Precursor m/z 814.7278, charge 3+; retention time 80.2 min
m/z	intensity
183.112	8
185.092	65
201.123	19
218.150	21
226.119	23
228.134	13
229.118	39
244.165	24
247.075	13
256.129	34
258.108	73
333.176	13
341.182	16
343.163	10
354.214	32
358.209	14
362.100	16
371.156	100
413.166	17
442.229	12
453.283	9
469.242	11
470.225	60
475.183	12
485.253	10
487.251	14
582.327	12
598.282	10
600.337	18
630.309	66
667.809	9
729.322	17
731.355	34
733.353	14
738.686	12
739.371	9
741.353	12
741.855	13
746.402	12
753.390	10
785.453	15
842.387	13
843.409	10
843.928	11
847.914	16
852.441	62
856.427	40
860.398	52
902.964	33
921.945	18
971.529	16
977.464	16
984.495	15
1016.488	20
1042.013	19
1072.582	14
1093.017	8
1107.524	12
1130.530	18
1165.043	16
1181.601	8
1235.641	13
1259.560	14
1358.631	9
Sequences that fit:
1) IDMDYTPDKQYTWK[Carbamidomethyl]IENPK: 0.90
Formula: C110H164N26O35S
Calculated monoisotopic mass: 2441.1573 Da
Intensity explained: 38%
Backbone bonds with an ion: 15 of 18
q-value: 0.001
Protein's organism: Nematostella vectensis
Neutral mass: 2441.162 Da
Ions assigned:
* 852.44 = y13^2+
* 470.23 = y4-NH3
* 229.12 = b2
* 902.96 = y14^2+
* 244.17 = y2
* 201.12 = a2
* 1042.01 = y16^2+
* 600.34 = y5
* 971.53 = y7
* 362.10 = internal DMD
* 1165.04 = y18^2+
* 341.18 = y3-NH3
* 785.45 = y6
* 984.50 = y15^2+
* 487.25 = y4
* 358.21 = y3
* 733.35 = internal PDKQYT
* 1072.58 = y8
* 1235.64 = y9
* 746.40 = y11^2+
* 738.69 = y17^3+
* 1107.52 = y17^2+
* 582.33 = y5-H2O
* 475.18 = b4
* 442.23 = internal TPDK
* 469.24 = y4-H2O
* 843.93 = y13-NH3^2+

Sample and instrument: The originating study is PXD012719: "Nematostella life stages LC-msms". Organism(s): Nematostella vectensis. The digesting enzyme was trypsin. Mass spectrometer Q Exactive, fragmentation HCD.